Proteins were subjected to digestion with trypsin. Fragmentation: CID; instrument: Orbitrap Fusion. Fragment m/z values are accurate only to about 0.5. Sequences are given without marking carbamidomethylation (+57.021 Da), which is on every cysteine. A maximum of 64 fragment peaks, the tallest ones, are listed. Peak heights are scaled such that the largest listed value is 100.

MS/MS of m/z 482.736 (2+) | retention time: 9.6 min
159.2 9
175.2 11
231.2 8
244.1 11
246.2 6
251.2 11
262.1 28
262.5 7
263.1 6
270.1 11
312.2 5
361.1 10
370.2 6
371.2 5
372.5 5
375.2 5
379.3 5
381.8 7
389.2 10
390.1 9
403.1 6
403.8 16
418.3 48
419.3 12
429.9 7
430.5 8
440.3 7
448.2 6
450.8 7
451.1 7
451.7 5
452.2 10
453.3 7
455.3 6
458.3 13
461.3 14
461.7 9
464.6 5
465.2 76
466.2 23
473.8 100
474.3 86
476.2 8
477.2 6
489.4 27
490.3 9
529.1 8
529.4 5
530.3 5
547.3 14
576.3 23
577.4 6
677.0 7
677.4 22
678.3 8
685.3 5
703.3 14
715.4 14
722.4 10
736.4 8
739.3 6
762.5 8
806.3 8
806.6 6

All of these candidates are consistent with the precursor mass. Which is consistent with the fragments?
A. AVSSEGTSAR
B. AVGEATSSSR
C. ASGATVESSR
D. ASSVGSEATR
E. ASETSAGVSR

E: ASETSAGVSR. Ion matches (b and y): 3 for A, 4 for B, 9 for C, 7 for D and 14 for E.

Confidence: confident, 99%
Annotation:
p-H2O^2: 473.8
y4: 418.3
y2: 262.1
y5: 489.4
y6: 576.3
y7: 677.4
y8^2: 403.8
b6: 547.3
b8: 703.3
b5-H2O: 458.3
y4 13C: 419.3
b3-H2O: 270.1
y1: 175.2
y2-H2O: 244.1
b4: 389.2
y3: 361.1
b2: 159.2
y5 13C: 490.3
y7 13C: 678.3
b5: 476.2
y6 13C: 577.4
a5: 448.2
b8-H2O: 685.3